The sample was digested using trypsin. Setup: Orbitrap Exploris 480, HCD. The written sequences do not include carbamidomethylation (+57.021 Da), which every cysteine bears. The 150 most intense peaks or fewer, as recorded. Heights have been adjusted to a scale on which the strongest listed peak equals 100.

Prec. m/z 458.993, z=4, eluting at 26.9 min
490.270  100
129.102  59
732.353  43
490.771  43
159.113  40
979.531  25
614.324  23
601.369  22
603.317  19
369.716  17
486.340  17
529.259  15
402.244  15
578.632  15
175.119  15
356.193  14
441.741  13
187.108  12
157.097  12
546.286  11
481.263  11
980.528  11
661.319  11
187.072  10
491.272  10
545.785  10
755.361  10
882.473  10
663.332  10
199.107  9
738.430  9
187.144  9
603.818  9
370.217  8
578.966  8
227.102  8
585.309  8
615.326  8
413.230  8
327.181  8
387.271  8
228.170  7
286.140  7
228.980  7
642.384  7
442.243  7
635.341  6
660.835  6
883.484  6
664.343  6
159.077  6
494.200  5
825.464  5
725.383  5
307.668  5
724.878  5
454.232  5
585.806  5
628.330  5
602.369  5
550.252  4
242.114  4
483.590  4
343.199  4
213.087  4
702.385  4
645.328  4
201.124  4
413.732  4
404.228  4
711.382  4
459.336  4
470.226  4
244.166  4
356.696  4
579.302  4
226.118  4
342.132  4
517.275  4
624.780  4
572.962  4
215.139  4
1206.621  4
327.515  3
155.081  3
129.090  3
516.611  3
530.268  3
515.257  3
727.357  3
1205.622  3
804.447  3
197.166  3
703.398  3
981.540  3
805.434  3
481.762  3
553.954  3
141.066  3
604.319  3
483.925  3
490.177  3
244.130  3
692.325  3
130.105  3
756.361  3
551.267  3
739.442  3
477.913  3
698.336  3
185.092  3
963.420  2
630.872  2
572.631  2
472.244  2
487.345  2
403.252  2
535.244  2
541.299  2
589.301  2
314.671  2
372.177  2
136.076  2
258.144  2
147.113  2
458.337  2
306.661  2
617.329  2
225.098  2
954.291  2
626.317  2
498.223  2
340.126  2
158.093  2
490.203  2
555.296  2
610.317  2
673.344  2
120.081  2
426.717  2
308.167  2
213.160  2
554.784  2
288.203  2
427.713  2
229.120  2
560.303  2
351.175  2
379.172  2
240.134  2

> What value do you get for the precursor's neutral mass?
From (m/z − 1.00728) × 4 we get 1831.943 Da.

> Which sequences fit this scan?
- VGEVKDPEPGSHDVVIR (0.99)

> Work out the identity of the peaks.
* 129.10 = a2
* 130.11 = a2 isotope
* 155.08 = int(PG)
* 157.10 = b2
* 158.09 = y1-17
* 159.08 = int(GE-28)
* 175.12 = y1
* 185.09 = int(DP-28)
* 187.07 = int(GE)
* 199.11 = int(PE-28)
* 201.12 = int(EV-28)
* 213.09 = int(DP)
* 213.16 = int(VI)
* 225.10 = int(SH)
* 227.10 = int(PE)
* 228.17 = int(VK)
* 229.12 = int(EV)
* 242.11 = int(PGS)
* 244.13 = int(KD)
* 258.14 = a3
* 286.14 = b3
* 288.20 = y2
* 314.67 = b6^2
* 327.18 = y9^3
* 327.52 = y9^3 isotope
* 340.13 = int(SHD)
* 342.13 = int(DPE)
* 343.20 = int(VKD)
* 369.72 = y6^2
* 370.22 = y6^2 isotope
* 379.17 = int(PGSH)
* 387.27 = y3
* 404.23 = y7-18^2
* 413.23 = y7^2
* 413.73 = y7^2 isotope
* 427.71 = b8^2
* 441.74 = y8^2
* 442.24 = y8^2 isotope
* 470.23 = int(KDPE)
* 481.26 = y9-18^2
* 481.76 = y9-18^2 isotope
* 483.59 = y13^3
* 483.93 = y13^3 isotope
* 486.34 = y4
* 487.35 = y4 isotope
* 490.27 = y9^2
* 490.77 = y9^2 isotope
* 491.27 = y9^2 2nd isotope
* 494.20 = int(PGSHD)
* 516.61 = y14^3
* 545.79 = y10-18^2
* 546.29 = y10-18^2 isotope
* 578.63 = y16^3
* 578.97 = y16^3 isotope
* 579.30 = y16^3 2nd isotope
* 601.37 = y5
* 602.37 = y5 isotope
* 603.32 = y11^2
* 603.82 = y11^2 isotope
* 604.32 = y11^2 2nd isotope
* 610.32 = b6-18
* 628.33 = b6
* 660.84 = y12^2
* 724.88 = y13^2
* 725.38 = b7
* 738.43 = y6
* 825.46 = y7
* 882.47 = y8
* 883.48 = y8 isotope
* 979.53 = y9
* 980.53 = y9 isotope
* 981.54 = y9 2nd isotope
* 1205.62 = y11
* 1206.62 = y11 isotope